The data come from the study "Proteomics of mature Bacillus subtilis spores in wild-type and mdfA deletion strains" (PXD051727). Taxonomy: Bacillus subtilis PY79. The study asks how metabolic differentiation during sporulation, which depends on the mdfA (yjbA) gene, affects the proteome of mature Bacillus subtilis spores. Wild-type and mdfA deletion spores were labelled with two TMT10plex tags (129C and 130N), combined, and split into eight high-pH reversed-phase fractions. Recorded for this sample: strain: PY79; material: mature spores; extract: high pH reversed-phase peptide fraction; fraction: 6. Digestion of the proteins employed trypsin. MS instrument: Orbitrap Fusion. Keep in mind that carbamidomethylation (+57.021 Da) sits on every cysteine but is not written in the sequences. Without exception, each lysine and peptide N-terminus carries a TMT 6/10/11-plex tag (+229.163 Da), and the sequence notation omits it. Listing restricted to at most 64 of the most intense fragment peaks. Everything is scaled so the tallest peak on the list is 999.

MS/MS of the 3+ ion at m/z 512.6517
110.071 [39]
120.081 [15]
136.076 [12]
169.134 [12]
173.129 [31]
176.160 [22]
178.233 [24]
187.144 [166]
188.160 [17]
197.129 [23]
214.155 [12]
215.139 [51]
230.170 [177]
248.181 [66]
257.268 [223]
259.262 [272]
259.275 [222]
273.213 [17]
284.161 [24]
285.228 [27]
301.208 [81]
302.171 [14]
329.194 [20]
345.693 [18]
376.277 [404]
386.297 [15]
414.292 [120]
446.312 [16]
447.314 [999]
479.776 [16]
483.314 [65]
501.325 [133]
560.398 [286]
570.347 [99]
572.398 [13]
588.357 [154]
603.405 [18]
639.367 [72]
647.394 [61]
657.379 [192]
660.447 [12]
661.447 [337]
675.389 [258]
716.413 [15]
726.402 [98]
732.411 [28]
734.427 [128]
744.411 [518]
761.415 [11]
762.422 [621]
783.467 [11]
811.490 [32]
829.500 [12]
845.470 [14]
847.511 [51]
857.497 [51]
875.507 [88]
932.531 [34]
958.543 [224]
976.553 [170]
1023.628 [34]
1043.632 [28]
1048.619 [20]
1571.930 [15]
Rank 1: AISSSSITIAK
Confidence in the match: 0.99
Alternatives: none
Chemical formula: C62[13C]8H124N14[15N]2O21
Explained intensity: 78%
Protein: Uncharacterized protein YpuA (ypuA, P31847)
Residues: 84-94
Organism: Bacillus subtilis
Ion assignments: 187.14 (internal IT-CO); 197.13 (internal IT-H2O); 215.14 (internal IT); 230.17 (tag ion); 273.21 (a1); 284.16 (internal SIT-H2O); 301.21 (b1); 302.17 (internal SIT); 376.28 (y1); 386.30 (a2); 414.29 (b2); 447.31 (y2); 483.31 (b3-H2O); 501.33 (b3); 560.40 (y3); 570.35 (b4-H2O); 588.36 (b4); 647.39 (a5); 657.38 (b5-H2O); 661.45 (y4); 675.39 (b5); 734.43 (a6); 744.41 (b6-H2O); 762.42 (b6); 847.51 (a7); 857.50 (b7-H2O); 875.51 (b7); 958.54 (b8-H2O); 976.55 (b8)